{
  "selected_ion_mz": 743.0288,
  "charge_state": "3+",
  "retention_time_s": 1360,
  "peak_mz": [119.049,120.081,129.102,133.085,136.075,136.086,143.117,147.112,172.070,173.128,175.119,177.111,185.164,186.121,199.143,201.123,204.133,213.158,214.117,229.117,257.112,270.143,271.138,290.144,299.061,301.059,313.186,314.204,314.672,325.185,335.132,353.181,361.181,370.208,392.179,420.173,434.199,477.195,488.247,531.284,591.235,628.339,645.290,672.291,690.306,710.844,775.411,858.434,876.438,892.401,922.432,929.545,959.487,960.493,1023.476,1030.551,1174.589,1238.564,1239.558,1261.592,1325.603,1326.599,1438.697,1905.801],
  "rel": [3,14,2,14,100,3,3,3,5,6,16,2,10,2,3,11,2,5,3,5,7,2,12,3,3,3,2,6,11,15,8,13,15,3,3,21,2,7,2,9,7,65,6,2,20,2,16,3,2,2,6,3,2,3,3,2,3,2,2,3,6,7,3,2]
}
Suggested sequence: (fo)-DLYGNVVLSGGTTM(ox)FPGIADR
Assignment confidence: 90%
Formula: C97H151N25O33S
Theoretical neutral mass: 2226.0627 Da
Mass error: +0.8 ppm
Matched intensity: 80%
What each peak is: 175.12: y1 +R | 290.14: y2 +D | 361.18: y3 +A | 531.28: y5 +GI | 628.34: y6 +P | 314.67: y6(2+) | 775.41: y7 +F | 922.43: y8 +M(ox) | 1023.48: y9 +T | 1238.56: y12 +GGT | 1325.60: y13 +S | 1438.70: y14 +L | 257.11: b2 +(fo)-DL | 420.17: b3 +Y | 477.20: b4 +G | 591.24: b5 +N | 690.31: b6 +V | 959.49: y9-64 | 710.84: y14-18(2+) | 672.29: b6-18 | 229.12: a2 | 392.18: a3 | 172.07: internal GN | 173.13: internal LS-28 | 185.16: internal VL-28 | 186.12: internal NV-28 | 199.14: internal VV | 201.12: internal LS | 213.16: internal VL | 214.12: internal NV | 271.14: internal GNV | 313.19: internal NVV | 335.13: internal YGN | 370.21: internal GNVV | 434.20: internal YGNV | 120.08: imm F | 136.08: imm Y | 1239.56: y12 isotope | 1326.60: y13 isotope

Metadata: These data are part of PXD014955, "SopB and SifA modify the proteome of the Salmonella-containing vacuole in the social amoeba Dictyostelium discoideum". The study's record names Dictyostelium discoideum and Salmonella enterica subsp. enterica serovar Typhimurium str. 14028S. The study asks how the Salmonella Typhimurium effectors SopB and SifA remodel the Salmonella-containing vacuole in the amoeba Dictyostelium discoideum. Fractions enriched in the vacuoles were isolated from amoebae infected with wild-type, sopB or sifA bacteria and analysed by gel-fractionated shotgun proteomics. Sample details: fraction: gel slice 6. Proteins were subjected to digestion with trypsin. The mass spectrometer used was Q Exactive, with HCD as the fragmentation method.